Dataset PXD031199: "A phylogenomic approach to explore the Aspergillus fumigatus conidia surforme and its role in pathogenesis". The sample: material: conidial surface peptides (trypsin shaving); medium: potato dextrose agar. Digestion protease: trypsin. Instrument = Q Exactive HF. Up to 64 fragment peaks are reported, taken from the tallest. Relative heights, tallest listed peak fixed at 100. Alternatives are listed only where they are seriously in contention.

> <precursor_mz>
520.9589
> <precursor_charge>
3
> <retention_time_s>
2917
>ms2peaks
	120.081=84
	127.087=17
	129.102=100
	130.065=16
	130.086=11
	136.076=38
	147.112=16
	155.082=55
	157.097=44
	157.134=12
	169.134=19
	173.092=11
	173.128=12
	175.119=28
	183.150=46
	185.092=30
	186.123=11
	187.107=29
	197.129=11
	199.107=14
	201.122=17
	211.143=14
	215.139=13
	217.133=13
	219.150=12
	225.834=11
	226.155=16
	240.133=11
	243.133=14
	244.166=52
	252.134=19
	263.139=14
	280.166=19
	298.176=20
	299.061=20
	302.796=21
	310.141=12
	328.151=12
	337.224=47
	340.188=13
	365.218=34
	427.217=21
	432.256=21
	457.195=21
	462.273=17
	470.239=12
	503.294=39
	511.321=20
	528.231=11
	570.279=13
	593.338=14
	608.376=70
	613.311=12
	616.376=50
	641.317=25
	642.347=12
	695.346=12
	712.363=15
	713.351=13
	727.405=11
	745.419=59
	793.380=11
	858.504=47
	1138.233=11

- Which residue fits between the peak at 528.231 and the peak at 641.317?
  gap=113.086; residue=leucine or isoleucine (L/I); residue mass=113.084

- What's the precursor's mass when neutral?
  The value is 1559.855 Da, the product of (m/z − 1.00728) and 3.

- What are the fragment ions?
  147.11,y1
244.17,y2
511.32,y5
608.38,y6
745.42,y14^2
528.23,b5
641.32,b6
712.36,b7
129.10,y1-H2O
130.09,y1-NH3
226.16,y2-H2O
252.13,b3-H2O

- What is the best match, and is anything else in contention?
  APTEELALQPGPLPK
P(correct): 98%

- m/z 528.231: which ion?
  The ion observed at m/z 528.231 is b5. It represents the first 5 residues (APTEE), charge 1+.

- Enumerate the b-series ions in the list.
  b5, b6 and b7.

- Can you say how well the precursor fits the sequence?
  The deviation from the calculated m/z of 520.9592 is -0.7 ppm.